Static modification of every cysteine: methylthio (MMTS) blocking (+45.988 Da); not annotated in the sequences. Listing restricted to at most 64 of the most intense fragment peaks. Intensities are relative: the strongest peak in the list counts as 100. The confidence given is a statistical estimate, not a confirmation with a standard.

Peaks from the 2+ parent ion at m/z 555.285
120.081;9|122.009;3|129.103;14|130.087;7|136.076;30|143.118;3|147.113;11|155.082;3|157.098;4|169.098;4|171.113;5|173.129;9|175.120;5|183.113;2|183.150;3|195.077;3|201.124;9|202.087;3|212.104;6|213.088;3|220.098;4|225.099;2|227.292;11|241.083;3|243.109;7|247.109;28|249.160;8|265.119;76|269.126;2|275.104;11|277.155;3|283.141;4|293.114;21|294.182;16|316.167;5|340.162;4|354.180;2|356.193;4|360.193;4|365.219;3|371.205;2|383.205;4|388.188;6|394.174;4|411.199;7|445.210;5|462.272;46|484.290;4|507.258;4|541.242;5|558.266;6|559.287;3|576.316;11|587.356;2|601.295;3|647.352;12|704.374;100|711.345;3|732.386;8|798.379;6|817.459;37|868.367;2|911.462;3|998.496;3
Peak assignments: y_1 +K = 147.113; y_2 +F = 294.182; y_3 +A = 365.219; y_4 +P = 462.272; y_5 +N = 576.316; y_6 +A = 647.352; y_7 +G = 704.374; y_8 +I = 817.459; b_2 +EY = 293.114; y_1-H2O = 129.103; y_1-NH3 = 130.087; y_2-NH3 = 277.155; y_5-NH3 = 559.287; b_2-H2O = 275.104; b_3-H2O = 388.188; b_4-H2O = 445.210; b_8-H2O = 798.379; a_2 = 265.119; internal-IG-CO = 143.118; internal-PA = 169.098; internal-IG = 171.113; internal-NP = 212.104; internal-GAN = 243.109; internal-ANP = 283.141; internal-PAF = 316.167; internal-GANP = 340.162; internal-ANPA = 354.180; internal-IGAN = 356.193; immonium F = 120.081; immonium Y = 136.076
Candidate sequences: {"EYIGANPAFK": "confident, 99%"}
PTMs: none
Molecular formula: C52H76N12O15
Theoretical neutral mass: 1108.5553 Da
Explained intensity: 74%
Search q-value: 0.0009
Precursor neutral mass: 1108.555 Da

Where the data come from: The sample originates from Arabidopsis thaliana. Conditions of this sample: strain: Col-0; material: seedlings, 7-day-old; extract: streptavidin pull-down of biotinylated proteins, on-bead trypsin digest. Digested with trypsin. Acquired on Orbitrap Exploris 480 with HCD.